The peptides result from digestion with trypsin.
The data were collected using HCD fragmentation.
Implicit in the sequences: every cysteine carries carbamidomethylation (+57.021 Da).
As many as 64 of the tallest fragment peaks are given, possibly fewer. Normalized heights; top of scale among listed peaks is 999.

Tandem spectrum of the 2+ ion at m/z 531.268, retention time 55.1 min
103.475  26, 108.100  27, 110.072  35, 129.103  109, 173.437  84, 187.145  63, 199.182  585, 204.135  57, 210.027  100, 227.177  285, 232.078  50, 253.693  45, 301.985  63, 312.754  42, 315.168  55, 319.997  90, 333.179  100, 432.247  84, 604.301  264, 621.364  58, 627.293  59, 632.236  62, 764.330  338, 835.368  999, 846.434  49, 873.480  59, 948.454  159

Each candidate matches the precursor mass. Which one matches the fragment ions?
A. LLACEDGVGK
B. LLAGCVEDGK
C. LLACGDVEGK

Answer: C

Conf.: 99%
Fragment assignments: 129.103 (y1-H2O); 199.182 (a2); 204.135 (y2); 227.177 (b2); 232.078 (int(AC)); 315.168 (y3-H2O); 333.179 (y3); 432.247 (y4); 604.301 (y6); 764.330 (y7); 835.368 (y8); 948.454 (y9)